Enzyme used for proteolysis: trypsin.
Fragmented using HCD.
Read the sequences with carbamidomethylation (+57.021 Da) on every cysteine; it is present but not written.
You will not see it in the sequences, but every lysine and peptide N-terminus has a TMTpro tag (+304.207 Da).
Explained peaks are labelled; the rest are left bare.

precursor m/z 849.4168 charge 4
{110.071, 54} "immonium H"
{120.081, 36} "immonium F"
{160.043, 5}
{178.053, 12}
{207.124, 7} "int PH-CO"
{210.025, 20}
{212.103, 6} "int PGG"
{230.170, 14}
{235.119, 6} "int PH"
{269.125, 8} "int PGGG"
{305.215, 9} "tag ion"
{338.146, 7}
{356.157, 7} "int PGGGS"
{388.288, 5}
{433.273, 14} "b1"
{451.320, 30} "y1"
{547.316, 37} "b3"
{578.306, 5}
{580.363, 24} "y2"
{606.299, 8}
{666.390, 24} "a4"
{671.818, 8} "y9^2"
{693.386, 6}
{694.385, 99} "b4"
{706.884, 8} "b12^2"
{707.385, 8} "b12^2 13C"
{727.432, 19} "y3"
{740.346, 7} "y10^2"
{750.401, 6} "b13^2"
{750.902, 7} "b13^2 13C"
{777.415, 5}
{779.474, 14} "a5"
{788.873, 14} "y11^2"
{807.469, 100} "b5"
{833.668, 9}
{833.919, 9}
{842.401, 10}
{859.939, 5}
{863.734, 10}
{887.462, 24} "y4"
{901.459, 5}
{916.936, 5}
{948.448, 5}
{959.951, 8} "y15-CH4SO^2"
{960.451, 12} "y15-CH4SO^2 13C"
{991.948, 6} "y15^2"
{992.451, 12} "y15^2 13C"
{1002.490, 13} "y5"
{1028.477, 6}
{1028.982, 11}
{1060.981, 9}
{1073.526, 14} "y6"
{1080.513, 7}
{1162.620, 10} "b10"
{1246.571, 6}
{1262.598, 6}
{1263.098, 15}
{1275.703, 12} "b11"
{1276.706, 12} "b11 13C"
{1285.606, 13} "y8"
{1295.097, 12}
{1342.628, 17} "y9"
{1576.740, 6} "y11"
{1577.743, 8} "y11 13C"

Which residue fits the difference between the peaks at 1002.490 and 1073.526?
Difference 71.036, in line with alanine (A) (residue mass 71.037).

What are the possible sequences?
QGGFLPGGGSLHSAM(ox)TPHGPDADCFEK - secure, 99%